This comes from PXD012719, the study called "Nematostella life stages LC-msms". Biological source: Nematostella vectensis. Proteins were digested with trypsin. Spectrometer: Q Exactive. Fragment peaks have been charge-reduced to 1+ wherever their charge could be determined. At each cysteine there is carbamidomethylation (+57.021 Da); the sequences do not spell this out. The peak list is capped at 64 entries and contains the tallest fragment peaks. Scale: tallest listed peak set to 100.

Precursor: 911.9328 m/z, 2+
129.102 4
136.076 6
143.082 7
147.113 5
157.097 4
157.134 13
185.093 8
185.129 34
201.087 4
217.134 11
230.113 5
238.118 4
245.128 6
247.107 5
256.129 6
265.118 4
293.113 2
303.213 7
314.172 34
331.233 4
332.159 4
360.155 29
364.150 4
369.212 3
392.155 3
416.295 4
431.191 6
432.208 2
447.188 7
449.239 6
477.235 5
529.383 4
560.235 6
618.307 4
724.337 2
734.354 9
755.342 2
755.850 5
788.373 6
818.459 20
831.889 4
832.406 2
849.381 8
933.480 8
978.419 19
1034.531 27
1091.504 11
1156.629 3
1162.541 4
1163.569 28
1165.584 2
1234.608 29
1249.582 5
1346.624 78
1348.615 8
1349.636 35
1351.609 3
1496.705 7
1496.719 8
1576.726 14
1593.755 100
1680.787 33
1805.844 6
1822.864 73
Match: LAEYPSAIEDCNEALK
Confidence: 99%
Other possibilities: none close
Modifications: only the fixed ones; Monoisotopic mass: 1821.8455 Da; Cleavages seen: 11 of 15; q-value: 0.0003; Source protein: Peptidyl-prolyl cis-trans isomerase D (NEMVEDRAFT_v1g103092, A7S3C4); Residues: 286-301; Organism: Nematostella vectensis; Measured neutral mass: 1821.851 Da; Residues whose order the peaks leave open: L1-A2, C11-E13, A14-L15
Peaks accounted for:
129.102 y1-H2O
136.076 imm. Y
147.113 y1
157.134 a2
185.129 b2
238.118 int(PSA-H2O)
256.129 int(PSA)
314.172 b3
331.233 y3
364.150 int(AEY)
369.212 int(PSAI)
449.239 a4
477.235 b4
734.354 y6
755.342 y13(2+)
849.381 y7
978.419 y8
1091.504 y9
1162.541 y10
1249.582 y11
1346.624 y12
1822.864 parent